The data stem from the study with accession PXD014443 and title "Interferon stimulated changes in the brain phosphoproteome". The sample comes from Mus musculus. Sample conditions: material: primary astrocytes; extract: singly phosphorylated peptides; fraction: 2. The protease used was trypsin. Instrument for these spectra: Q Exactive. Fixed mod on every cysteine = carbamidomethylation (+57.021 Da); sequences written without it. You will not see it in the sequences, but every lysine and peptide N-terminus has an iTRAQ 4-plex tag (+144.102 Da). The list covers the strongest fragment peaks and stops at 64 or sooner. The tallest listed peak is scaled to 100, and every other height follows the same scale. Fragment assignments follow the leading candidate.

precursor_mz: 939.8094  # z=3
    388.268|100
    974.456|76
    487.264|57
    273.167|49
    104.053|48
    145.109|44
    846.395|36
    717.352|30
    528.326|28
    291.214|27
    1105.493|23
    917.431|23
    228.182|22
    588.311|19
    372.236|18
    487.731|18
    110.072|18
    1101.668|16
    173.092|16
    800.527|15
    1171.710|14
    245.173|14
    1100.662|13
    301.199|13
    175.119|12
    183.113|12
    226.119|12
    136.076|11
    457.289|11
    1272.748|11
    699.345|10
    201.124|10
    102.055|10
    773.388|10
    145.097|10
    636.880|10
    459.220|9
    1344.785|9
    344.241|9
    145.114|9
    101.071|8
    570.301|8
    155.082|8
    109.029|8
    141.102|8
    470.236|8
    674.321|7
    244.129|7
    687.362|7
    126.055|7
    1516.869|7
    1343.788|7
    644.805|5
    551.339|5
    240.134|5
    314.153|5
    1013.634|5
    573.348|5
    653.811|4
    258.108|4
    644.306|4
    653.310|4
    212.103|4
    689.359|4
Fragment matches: immonium Q at 101.071, immonium E at 102.055, immonium M at 104.053, TA-CO internal at 145.097, tag ion at 145.109, TA-H2O internal at 155.082, TA internal at 173.092, VT-H2O internal at 183.113, VT internal at 201.124, TAA-H2O internal at 226.119, TAA internal at 244.129, a1 at 245.173, EAG internal at 258.108, b1 at 273.167, y1 at 291.214, a2 at 344.241, b2 at 372.236, y2 at 388.268, y3-H3PO4 at 457.289, b3-NH3 at 470.236, b3 at 487.264, y4-H3PO4 at 528.326, b4-H2O at 570.301, SNVK internal at 573.348, b4 at 588.311, y10-H3PO4 2+ at 636.880, a5 at 689.359, b5-H2O at 699.345, b5 at 717.352, y5-H3PO4 at 800.527, b6 at 846.395, b7 at 917.431, b8 at 974.456, y7-H3PO4 at 1013.634, y8-H3PO4 at 1100.662, y8-H3PO4 M+1 at 1101.668, b9 at 1105.493, y9-H3PO4 at 1171.710, y10-H3PO4 at 1272.748, y11-H3PO4 at 1343.788, y11-H3PO4 M+1 at 1344.785
First choice: QVDTEEAGMVTAATASNVKAS(ph)PK (confidence 0.99)
Elemental formula: C107[13C]9H198N30[15N]3O43PS
Calculated monoisotopic mass: 2816.3993 Da
Explained intensity: 81%
Bond coverage: 11 of 22
Neutral mass: 2816.406 Da
Order not fixed by the main ion series: V10-S21